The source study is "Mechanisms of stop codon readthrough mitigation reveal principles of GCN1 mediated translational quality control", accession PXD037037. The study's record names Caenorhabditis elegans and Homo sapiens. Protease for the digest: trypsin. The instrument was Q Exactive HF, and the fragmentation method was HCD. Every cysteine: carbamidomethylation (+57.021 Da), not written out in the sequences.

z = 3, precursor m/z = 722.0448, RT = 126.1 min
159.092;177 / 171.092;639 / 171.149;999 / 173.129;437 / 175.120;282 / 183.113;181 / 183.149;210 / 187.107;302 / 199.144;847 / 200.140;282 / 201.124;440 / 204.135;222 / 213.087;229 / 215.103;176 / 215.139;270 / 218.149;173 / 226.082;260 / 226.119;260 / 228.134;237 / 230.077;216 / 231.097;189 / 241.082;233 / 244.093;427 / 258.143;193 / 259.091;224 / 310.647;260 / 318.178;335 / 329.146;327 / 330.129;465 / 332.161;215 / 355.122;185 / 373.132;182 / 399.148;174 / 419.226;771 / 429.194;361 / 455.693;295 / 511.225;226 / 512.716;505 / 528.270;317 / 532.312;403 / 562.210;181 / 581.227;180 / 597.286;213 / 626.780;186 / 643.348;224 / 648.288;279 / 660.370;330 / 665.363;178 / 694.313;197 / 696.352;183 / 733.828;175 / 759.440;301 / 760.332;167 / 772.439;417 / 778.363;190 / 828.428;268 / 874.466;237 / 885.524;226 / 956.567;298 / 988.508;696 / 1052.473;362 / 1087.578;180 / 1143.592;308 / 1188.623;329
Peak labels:
171.149 → a2
199.144 → b2
419.226 → y4
988.508 → y9
330.129 → int VDD
532.312 → y5
318.178 → y3
660.370 → y6
1188.623 → y11
329.146 → int VND
528.270 → b5
759.440 → y7
874.466 → y8
643.348 → y6-NH3
258.143 → y5-NH3++
696.352 → b7-H2O
1087.578 → y10
ID: VVVDDVSYVTVNDVQITGNK (prob. 0.99)
PTMs: none
Precursor mass error: +3.1 ppm
Intensity explained: 37%
Bonds covered: 11 of 19
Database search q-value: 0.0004
Species: Caenorhabditis elegans
Observed mass: 2163.113 Da